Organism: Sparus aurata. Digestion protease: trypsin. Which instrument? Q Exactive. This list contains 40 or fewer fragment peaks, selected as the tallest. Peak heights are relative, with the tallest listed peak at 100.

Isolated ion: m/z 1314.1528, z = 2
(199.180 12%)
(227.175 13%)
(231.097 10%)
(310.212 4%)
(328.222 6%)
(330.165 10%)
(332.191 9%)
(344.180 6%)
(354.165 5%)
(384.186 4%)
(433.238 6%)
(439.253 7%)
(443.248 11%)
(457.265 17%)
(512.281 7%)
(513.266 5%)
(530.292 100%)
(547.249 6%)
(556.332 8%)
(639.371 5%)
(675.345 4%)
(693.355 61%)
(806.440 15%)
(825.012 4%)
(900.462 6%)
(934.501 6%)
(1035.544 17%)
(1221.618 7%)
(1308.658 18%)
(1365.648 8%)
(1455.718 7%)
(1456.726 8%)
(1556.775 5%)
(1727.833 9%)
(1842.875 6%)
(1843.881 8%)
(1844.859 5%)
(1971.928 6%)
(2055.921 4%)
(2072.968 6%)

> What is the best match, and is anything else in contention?
LITEVTQDGNTFSWTQIYPTNAK (near certain)

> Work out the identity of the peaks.
199.18 a2 | 227.18 b2 | 231.10 internal-TE | 310.21 b3-18 | 328.22 b3 | 330.17 internal-TEV | 332.19 y3 | 344.18 internal-ITE | 384.19 internal-PTNA | 433.24 y4 | 439.25 b4-18 | 443.25 internal-ITEV | 457.27 b4 | 512.28 y5-18 | 513.27 y5-17 | 530.29 y5 | 556.33 b5 | 639.37 b6-18 | 675.35 y6-18 | 693.36 y6 | 806.44 y7 | 900.46 b8 | 934.50 y8 | 1035.54 y9 | 1221.62 y10 | 1308.66 y11 | 1455.72 y12 | 1456.73 y12 M+1 | 1556.78 y13 | 1727.83 y15 | 1842.88 y16 | 1843.88 y16 M+1

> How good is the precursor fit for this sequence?
Calculated m/z: 1314.1530; error: -0.2 ppm.

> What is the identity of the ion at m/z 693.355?
The signal at m/z 693.355 is annotated y6: the last 6 residues (YPTNAK), charge 1+.